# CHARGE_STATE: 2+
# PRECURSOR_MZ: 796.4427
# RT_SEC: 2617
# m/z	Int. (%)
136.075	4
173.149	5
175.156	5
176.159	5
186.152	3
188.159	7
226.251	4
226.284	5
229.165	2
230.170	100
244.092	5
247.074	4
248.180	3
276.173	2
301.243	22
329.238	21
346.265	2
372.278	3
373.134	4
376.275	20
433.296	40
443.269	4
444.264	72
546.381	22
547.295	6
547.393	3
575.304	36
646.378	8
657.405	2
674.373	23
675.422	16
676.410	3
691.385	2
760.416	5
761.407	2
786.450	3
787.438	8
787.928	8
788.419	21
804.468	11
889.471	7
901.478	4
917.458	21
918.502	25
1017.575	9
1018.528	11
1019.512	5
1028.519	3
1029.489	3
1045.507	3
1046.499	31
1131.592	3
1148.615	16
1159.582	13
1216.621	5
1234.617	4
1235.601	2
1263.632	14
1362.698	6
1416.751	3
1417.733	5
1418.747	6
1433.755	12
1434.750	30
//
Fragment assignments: y1 +K[TMT6plex] at 376.275, y2 +G at 433.296, y3 +I at 546.381, y4 +E at 675.422, y5 +E at 804.468, y6 +N at 918.502, y7 +V at 1017.575, y8 +M at 1148.615, y9 +D at 1263.632, b1 +[TMT6plex]-V at 329.238, b2 +D at 444.264, b3 +M at 575.304, b4 +V at 674.373, b5 +N at 788.419, b6 +E at 917.458, b7 +E at 1046.499, b8 +I at 1159.582, y4-H2O at 657.405, y5-H2O at 786.450, y6-NH3 at 901.478, y8-NH3 at 1131.592, a1 at 301.243, a4 at 646.378, a5 at 760.416, prec-H2O^2+ at 787.438, prec-NH3^2+ at 787.928, internal NE at 244.092, internal DM at 247.074, internal NEE at 373.134, tag ion at 230.170
Best candidate: [TMT6plex]-VDMVNEEIGK[TMT6plex] (confidence 0.99)
Chemical formula: C63[13C]8H120N14[15N]2O22S
Error: +1.0 ppm
Share of listed intensity explained: 77%
Backbone bonds with an ion: 9 of 9
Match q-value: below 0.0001
Measured neutral mass: 1590.871 Da
Order not fixed by the main ion series: none

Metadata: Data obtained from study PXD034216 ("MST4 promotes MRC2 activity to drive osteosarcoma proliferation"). Origin (species): Homo sapiens. The peptides result from digestion with trypsin. Acquisition details: instrument Orbitrap Fusion, fragmentation HCD.